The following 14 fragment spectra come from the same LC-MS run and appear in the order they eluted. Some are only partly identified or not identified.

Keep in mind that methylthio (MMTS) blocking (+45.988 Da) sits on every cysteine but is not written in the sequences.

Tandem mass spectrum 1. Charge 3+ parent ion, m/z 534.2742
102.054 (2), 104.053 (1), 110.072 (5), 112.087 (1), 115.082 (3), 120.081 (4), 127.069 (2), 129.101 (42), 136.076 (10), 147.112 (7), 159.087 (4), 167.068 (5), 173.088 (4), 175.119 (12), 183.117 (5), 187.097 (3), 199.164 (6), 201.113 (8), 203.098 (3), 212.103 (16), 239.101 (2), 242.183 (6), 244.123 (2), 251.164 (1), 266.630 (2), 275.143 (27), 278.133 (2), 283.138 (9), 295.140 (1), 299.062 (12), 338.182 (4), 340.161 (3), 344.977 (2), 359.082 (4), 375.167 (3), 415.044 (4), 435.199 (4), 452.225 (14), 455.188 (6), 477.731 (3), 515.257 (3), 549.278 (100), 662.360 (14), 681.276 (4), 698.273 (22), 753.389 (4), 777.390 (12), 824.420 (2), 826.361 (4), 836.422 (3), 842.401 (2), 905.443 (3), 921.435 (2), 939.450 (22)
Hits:
1. LKPNAGN[Deamidated]GADLPNYR: 80%
2. LKPN[Deamidated]AGNGADLPNYR: 15%
The doubt is over which residue is modified.
Species: Gallus gallus
Fragment assignments (first sequence):
immonium R-NH3: 112.087
immonium Y: 136.076
y1: 175.119
int PN: 212.103
b2: 242.183
y4-NH3++: 266.630
y4++: 275.143
int PNA: 283.138
y2: 338.182
int PNAG: 340.161
int PNY: 375.167
y3-NH3: 435.199
y3: 452.225
int PNAGN[Deamidated]: 455.188
y4: 549.278
y5: 662.360
b8: 753.389
y6: 777.390
b9: 824.420
y8: 905.443
b10-H2O: 921.435
b10: 939.450

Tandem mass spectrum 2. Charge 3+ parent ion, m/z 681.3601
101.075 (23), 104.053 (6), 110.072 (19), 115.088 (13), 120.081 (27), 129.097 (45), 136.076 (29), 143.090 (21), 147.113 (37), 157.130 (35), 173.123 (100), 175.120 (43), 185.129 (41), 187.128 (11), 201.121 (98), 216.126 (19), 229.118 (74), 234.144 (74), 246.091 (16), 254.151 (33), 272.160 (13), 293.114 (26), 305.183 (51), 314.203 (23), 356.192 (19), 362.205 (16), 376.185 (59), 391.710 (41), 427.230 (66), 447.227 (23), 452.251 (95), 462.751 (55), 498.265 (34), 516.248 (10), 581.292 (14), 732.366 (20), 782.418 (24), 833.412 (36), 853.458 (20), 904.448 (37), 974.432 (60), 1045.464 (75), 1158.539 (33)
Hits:
1. LAQQQAAAAAAAAATNQQGSAK selected as M+1: 90%
Fragment assignments:
y1: 147.113
b2: 185.129
y2-NH3: 201.121
y3: 305.183
y4: 362.205
y7: 732.366
b8: 782.418
y8: 833.412
b9: 853.458
y9: 904.448

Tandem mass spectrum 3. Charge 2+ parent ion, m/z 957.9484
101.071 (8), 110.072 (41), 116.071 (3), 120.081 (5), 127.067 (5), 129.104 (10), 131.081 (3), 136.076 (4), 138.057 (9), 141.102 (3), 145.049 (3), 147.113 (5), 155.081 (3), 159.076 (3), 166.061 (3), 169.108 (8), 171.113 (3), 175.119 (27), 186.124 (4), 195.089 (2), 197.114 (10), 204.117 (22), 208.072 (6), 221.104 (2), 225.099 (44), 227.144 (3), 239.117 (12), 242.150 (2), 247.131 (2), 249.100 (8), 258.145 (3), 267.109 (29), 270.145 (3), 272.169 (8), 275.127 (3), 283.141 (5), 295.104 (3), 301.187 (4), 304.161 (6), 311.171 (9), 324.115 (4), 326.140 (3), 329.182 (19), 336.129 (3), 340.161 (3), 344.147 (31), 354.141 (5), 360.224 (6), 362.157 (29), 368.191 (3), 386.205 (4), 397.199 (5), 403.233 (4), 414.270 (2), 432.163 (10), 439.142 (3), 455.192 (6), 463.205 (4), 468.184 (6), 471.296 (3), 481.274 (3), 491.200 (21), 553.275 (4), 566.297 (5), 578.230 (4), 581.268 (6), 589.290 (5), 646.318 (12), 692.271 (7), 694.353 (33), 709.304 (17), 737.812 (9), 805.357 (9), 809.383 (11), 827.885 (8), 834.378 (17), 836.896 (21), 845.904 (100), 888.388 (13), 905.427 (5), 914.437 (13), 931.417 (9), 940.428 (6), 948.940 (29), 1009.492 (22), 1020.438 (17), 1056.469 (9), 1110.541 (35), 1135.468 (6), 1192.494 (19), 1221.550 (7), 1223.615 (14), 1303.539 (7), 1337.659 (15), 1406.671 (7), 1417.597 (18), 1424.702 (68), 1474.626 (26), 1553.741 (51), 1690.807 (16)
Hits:
1. SHHESNLTSLDQYVER: 99%
Fragment assignments:
immonium Q: 101.071
immonium H: 110.072
immonium Y: 136.076
y1: 175.119
b2: 225.099
int HH-CO: 247.131
int HE-H2O: 249.100
int HE: 267.109
int HH: 275.127
y2: 304.161
int NLT-H2O: 311.171
int NLT: 329.182
int HES-H2O: 336.129
b3-H2O: 344.147
int HES: 354.141
b3: 362.157
y3-NH3: 386.205
y3: 403.233
a4: 463.205
int HESN: 468.184
b4: 491.200
y4: 566.297
b5: 578.230
b6: 692.271
y5: 694.353
b7: 805.357
y6: 809.383
y14-H2O++: 836.896
y14++: 845.904
b8-H2O: 888.388
y7-NH3: 905.427
y15++: 914.437
prec-H2O++: 948.940
y8: 1009.492
y9: 1110.541
b11: 1221.550
y10: 1223.615
y11: 1337.659
y12: 1424.702
y13: 1553.741
y14: 1690.807

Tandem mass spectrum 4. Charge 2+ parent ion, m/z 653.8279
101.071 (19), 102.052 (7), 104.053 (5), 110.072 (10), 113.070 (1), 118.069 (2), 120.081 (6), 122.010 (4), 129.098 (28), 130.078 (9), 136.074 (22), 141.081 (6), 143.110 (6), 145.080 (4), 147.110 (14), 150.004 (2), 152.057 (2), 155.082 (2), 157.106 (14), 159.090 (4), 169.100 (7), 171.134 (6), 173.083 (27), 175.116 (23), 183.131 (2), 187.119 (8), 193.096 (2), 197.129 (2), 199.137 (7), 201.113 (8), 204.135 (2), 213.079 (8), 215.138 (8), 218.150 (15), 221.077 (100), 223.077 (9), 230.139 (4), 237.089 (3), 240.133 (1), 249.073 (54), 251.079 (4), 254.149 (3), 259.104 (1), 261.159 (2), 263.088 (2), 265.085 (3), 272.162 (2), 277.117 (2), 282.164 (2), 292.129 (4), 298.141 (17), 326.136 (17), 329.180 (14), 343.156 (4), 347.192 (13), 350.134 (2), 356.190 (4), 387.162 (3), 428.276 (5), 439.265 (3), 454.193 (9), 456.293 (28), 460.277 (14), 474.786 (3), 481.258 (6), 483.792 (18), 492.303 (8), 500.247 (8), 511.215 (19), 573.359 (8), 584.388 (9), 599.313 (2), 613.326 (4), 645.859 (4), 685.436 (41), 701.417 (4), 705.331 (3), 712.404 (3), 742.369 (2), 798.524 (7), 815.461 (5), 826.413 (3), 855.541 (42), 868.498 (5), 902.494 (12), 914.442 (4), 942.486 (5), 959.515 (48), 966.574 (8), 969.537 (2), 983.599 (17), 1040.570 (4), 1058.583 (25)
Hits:
1. CVVGSNQLIEAK: 99%
Species: Gallus gallus
Fragment assignments:
immonium Q: 101.071
a1: 122.010
y2: 218.150
a2: 221.077
b2: 249.073
int GSN: 259.104
y3-H2O: 329.180
y3: 347.192
int NQL: 356.190
int GSNQ: 387.162
y4: 460.277
y5: 573.359
y6: 701.417
y7: 815.461
y8: 902.494
y9-NH3: 942.486
y9: 959.515
y10-H2O: 1040.570
y10: 1058.583

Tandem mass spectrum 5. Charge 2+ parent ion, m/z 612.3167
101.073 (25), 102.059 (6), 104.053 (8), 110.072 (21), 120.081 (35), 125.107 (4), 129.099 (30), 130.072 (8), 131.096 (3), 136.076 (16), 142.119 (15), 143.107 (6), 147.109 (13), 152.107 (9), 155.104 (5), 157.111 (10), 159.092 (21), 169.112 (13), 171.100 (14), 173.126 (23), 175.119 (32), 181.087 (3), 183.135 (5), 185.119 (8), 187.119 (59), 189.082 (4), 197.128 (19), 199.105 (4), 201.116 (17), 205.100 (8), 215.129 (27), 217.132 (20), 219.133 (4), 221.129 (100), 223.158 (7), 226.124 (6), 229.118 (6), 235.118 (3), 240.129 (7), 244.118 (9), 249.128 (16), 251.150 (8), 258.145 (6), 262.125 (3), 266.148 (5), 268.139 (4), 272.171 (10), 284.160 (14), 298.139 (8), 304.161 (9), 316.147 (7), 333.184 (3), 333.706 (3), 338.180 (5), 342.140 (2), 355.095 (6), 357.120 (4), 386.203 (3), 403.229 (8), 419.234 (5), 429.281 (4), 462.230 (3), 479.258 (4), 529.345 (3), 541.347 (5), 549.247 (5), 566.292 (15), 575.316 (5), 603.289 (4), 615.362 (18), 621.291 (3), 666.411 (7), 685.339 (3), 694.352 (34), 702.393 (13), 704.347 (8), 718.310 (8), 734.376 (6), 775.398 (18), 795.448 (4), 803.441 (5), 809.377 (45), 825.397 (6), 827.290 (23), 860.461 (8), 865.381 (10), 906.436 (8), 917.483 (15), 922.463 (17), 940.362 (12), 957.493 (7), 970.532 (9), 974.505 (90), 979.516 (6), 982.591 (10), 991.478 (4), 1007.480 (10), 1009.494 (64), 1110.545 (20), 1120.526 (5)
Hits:
1. LTSLDQYVER: 99%
Fragment assignments:
immonium Y: 136.076
y1: 175.119
b2-H2O: 197.128
b3-H2O: 284.160
int SLD-H2O: 298.139
y2: 304.161
int SLD: 316.147
y3-NH3: 386.203
y3: 403.229
y4: 566.292
y5: 694.352
y6: 809.377
y7: 922.463
y8-H2O: 991.478
y8: 1009.494
y9: 1110.545

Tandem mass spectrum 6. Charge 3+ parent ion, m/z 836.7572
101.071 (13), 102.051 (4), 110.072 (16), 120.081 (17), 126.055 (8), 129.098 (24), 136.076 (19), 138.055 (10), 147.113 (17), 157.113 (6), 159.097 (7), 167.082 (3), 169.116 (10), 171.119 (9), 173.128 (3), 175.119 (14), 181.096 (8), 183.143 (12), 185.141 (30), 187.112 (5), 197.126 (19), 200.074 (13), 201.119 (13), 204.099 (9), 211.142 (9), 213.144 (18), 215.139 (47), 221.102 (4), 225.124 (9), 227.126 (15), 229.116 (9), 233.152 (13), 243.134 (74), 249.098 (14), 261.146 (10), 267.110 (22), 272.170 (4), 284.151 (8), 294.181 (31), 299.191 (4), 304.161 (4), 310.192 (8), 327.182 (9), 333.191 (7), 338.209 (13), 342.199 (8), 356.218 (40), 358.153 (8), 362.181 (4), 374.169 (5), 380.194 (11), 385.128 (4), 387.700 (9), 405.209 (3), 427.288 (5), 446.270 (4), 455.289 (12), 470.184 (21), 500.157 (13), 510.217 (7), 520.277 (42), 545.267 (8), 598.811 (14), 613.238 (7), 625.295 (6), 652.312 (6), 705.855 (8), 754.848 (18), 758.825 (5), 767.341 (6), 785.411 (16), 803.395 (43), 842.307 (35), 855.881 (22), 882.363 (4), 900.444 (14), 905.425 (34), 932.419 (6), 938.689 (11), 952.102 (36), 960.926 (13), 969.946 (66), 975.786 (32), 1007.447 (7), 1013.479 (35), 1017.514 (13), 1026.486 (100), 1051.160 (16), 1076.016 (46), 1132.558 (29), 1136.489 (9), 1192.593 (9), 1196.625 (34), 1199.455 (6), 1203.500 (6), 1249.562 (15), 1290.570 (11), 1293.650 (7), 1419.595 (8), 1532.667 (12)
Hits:
1. ELLVIEVSDRPGEHEPGEPEFK selected as M+2: 99%
Species: Gallus gallus
Fragment assignments:
immonium H: 110.072
immonium F: 120.081
y1: 147.113
a2: 215.139
b2-H2O: 225.124
int EV: 229.116
b2: 243.134
int EH-H2O: 249.098
int EH: 267.110
y2: 294.181
b3-H2O: 338.209
b3: 356.218
int PEF: 374.169
y3-H2O: 405.209
b4: 455.289
int PGEPE: 510.217
y4: 520.277
y7: 803.395
y15++: 855.881
y16++: 905.425
y17++: 969.946
y18++: 1026.486
y19++: 1076.016
y20++: 1132.558

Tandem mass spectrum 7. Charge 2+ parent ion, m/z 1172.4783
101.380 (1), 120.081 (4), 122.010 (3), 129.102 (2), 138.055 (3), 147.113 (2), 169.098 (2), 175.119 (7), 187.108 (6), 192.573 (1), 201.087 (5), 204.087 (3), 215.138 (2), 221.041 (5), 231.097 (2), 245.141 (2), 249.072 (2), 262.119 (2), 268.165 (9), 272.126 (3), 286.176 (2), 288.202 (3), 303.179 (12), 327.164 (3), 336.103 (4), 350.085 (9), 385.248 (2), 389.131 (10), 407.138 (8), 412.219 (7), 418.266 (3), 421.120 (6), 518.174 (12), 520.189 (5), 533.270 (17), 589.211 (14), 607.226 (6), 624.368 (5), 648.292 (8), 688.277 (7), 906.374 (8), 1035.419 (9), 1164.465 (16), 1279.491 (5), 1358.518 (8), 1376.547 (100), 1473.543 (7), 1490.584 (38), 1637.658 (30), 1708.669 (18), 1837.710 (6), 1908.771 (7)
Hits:
1. VSVCAEAFNPDEEEEDTEQR selected as M+1: 99%
Species: Gallus gallus
Fragment assignments:
immonium F: 120.081
b2-H2O: 169.098
y1: 175.119
b2: 187.108
int AE: 201.087
int CA: 221.041
int TE: 231.097
int VC: 249.072
int FN: 262.119
b3-H2O: 268.165
int AEA: 272.126
b3: 286.176
y2: 303.179
int SVC: 336.103
int CAE: 350.085
int SVCA: 407.138
int CAEA: 421.120
y4: 533.270
y5: 648.292
b7-H2O: 688.277
y7: 906.374
y8: 1035.419
y9: 1164.465
y10: 1279.491
y11-H2O: 1358.518
y11: 1376.547
y12-NH3: 1473.543
y12: 1490.584
y13: 1637.658
y16: 1908.771

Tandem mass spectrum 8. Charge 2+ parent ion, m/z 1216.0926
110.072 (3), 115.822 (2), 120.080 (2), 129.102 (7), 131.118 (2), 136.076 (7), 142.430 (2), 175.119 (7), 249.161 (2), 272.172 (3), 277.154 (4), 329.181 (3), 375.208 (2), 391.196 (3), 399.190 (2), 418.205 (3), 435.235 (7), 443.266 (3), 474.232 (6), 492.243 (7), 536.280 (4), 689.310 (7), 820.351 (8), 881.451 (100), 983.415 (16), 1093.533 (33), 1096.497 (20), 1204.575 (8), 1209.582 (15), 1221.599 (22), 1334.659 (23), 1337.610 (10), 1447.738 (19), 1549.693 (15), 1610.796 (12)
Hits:
1. KGGETSEMYIIQPDPFTTPYR selected as M+1: 99%
Species: Gallus gallus
Fragment assignments:
immonium F: 120.080
immonium Y: 136.076
y1: 175.119
int YI-CO: 249.161
int YI: 277.154
y3-NH3: 418.205
y3: 435.235
y4: 536.280
b7: 689.310
b8: 820.351
y7: 881.451
b9: 983.415
y9: 1093.533
b10: 1096.497
y10-NH3: 1204.575
b11: 1209.582
y10: 1221.599
y11: 1334.659

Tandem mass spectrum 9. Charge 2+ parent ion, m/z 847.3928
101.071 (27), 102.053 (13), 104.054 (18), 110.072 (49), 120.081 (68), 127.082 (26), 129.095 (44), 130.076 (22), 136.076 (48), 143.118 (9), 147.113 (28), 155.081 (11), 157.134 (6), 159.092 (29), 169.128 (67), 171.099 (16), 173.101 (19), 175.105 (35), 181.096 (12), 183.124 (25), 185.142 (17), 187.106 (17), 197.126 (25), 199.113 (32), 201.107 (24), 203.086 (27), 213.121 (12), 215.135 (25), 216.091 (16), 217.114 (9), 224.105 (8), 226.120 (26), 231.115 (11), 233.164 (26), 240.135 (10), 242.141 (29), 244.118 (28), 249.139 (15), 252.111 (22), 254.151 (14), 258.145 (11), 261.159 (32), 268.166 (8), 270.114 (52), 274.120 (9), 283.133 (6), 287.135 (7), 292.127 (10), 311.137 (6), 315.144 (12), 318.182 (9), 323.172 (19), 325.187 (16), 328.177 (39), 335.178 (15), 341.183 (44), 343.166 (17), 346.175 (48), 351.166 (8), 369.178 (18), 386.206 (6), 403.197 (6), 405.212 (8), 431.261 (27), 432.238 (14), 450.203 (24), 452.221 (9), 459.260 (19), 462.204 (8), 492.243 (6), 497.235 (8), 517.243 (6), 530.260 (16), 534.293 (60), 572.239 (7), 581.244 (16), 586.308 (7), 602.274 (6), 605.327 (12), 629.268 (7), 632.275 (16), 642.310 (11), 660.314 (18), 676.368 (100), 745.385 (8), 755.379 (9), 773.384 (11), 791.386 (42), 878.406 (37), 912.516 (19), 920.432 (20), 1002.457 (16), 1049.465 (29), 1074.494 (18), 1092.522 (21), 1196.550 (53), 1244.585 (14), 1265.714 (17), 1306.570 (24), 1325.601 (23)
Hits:
1. DGPVQFEEDPFGLDK selected as M+1: 99%
Species: Gallus gallus
Fragment assignments:
immonium Q: 101.071
immonium F: 120.081
y1: 147.113
a4: 341.183
b4-H2O: 351.166
b4: 369.178
y4: 432.238
b5: 497.235
y6: 676.368
y7-H2O: 773.384
y7: 791.386
y8: 920.432
y9: 1049.465
y10: 1196.550
y11-H2O: 1306.570

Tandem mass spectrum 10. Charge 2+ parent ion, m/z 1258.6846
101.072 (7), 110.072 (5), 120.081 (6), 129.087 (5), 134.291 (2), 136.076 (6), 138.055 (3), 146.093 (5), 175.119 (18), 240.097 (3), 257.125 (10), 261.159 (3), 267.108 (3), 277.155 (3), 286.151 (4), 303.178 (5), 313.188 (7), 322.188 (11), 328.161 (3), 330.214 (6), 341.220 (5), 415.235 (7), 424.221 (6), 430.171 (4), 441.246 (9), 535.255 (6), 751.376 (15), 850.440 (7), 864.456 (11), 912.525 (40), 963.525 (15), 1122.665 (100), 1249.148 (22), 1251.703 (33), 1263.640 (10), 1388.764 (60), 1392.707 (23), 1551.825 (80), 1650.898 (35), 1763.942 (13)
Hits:
1. LAQQYFLVYHEPIPTAQLVQR selected as M+2: 99%
Species: Gallus gallus
Fragment assignments:
immonium Q: 101.072
immonium H: 110.072
immonium F: 120.081
immonium Y: 136.076
y1: 175.119
int QQ: 257.125
int FL: 261.159
int HE: 267.108
y2-NH3: 286.151
y2: 303.178
b3: 313.188
int AQQ: 328.161
int QLV: 341.220
b4-NH3: 424.221
int YHE: 430.171
b4: 441.246
b6: 751.376
b14++: 850.440
b7: 864.456
y8: 912.525
b8: 963.525
y10: 1122.665
y11: 1251.703
b10: 1263.640
y12: 1388.764
b11: 1392.707
y13: 1551.825
y14: 1650.898

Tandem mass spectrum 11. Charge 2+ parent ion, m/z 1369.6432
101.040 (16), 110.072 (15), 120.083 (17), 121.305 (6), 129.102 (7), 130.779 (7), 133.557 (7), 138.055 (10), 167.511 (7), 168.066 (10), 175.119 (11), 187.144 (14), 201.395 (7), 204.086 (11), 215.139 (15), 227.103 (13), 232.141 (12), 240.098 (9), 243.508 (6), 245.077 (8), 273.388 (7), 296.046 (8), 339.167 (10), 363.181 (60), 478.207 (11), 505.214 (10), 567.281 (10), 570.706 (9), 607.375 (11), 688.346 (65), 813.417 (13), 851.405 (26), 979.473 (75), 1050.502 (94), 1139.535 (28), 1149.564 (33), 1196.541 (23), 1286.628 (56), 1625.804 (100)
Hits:
1. TLEDFGDGGAFPEIHVAQYPLDMGR selected as M+3: 99%
Species: Gallus gallus
Fragment assignments:
immonium H: 110.072
immonium F: 120.083
y1: 175.119
a2: 187.144
b2: 215.139
int PE: 227.103
y2: 232.141
int ED: 245.077
y3: 363.181
y4: 478.207
y6: 688.346
y14++: 813.417
y7: 851.405
y8: 979.473
y9: 1050.502
y10: 1149.564
y22++: 1196.541
y11: 1286.628
y14: 1625.804

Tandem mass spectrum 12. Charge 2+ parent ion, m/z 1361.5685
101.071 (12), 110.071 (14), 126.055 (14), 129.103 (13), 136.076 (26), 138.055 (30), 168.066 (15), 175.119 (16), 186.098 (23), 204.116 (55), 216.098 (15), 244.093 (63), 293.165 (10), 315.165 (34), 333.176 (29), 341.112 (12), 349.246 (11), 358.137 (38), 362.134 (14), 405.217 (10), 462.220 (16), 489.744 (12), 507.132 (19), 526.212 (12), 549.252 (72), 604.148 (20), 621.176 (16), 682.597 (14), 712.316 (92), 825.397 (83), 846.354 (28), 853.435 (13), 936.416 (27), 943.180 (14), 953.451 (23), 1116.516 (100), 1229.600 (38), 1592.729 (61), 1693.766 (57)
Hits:
1. NENCNENYTTDFIYQLYSEEGK selected as M+2: 98%
Species: Gallus gallus
Fragment assignments:
immonium Q: 101.071
y1-H2O: 129.103
immonium Y: 136.076
a2: 216.098
b2: 244.093
y3-H2O: 315.165
y3: 333.176
b3-NH3: 341.112
b3: 358.137
y4: 462.220
b4: 507.132
y5: 549.252
b5-NH3: 604.148
b5: 621.176
y6: 712.316
y7: 825.397
y8-NH3: 936.416
y8: 953.451
y9: 1116.516
y10: 1229.600
y13: 1592.729
y14: 1693.766

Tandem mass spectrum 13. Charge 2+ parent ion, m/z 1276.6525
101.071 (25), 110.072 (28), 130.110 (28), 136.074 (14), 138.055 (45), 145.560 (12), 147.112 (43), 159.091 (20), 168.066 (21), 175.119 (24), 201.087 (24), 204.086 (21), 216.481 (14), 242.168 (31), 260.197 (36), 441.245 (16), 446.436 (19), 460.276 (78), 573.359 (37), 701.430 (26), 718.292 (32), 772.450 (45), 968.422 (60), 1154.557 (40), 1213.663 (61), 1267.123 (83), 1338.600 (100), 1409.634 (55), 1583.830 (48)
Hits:
1. LEGESSDLHEQIAELQAQIAELK selected as M+1: 90%
Species: Gallus gallus
Fragment assignments:
immonium Q: 101.071
immonium H: 110.072
y1: 147.112
int AE: 201.087
y2: 260.197
int LQAQ: 441.245
y4: 460.276
y5: 573.359
y6: 701.430
b7: 718.292
y7: 772.450
b9: 968.422
y11: 1213.663
prec-H2O++: 1267.123
b12: 1338.600
b13: 1409.634

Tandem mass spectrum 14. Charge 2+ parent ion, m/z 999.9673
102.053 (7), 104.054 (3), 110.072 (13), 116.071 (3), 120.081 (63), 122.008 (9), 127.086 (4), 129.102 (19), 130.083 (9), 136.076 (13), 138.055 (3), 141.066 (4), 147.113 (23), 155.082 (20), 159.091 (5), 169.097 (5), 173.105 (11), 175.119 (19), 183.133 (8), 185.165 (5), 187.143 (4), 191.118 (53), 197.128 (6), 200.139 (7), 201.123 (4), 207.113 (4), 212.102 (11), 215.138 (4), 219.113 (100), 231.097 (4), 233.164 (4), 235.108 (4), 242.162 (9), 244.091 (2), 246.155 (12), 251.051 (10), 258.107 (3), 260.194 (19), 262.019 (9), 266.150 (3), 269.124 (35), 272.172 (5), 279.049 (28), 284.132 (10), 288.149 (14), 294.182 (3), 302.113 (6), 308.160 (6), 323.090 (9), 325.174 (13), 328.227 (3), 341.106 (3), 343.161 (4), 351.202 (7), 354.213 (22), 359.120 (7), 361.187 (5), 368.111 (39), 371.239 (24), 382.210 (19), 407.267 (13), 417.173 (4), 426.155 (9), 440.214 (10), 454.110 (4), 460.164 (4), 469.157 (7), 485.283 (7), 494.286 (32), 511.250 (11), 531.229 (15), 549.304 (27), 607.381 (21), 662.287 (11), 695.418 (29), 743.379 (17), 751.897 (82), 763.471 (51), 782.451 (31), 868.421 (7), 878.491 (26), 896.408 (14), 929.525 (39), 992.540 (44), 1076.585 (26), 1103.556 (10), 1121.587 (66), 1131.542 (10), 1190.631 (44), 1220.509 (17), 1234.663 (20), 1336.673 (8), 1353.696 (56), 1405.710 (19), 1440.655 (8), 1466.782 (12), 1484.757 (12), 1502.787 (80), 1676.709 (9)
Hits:
1. AFCEPGNIENN[Deamidated]GVLSFIK: 99%
Fragment assignments:
immonium F: 120.081
int PG-CO: 127.086
y1-H2O: 129.102
y1: 147.113
int PG: 155.082
a2: 191.118
int LS: 201.123
int SF-CO: 207.113
b2: 219.113
int SF: 235.108
int EN: 244.091
int CE-CO: 251.051
y2: 260.194
int PGN: 269.124
int CE: 279.049
int ENN[Deamidated]: 359.120
b3: 368.111
int PGNI: 382.210
y3: 407.267
int PGNIE: 511.250
y5: 607.381
y14-NH3++: 743.379
y14++: 751.897
y7: 763.471
y8: 878.491
y9: 992.540
y10: 1121.587
y11: 1234.663
y14-H2O: 1484.757
y14: 1502.787

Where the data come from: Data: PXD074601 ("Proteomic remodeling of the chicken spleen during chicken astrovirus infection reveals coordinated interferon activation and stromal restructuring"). The material is from Gallus gallus. The study asks how chicken astrovirus infection, linked to white chick syndrome, changes the spleen proteome. Twenty-one-day-old specific-pathogen-free White Leghorn chickens were orally infected with the virus or given PBS, and spleens taken 4 days later were compared by label-free quantitative proteomics and integrated with earlier RNA-seq data. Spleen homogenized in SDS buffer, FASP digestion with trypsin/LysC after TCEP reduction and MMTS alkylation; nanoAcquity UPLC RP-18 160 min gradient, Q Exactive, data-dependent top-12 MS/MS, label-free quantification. Recorded for this sample: strain: specific-pathogen-free White Leghorn; material: spleen; time: 4 days post-infection. Digestion was done with trypsin. MS instrument: Q Exactive.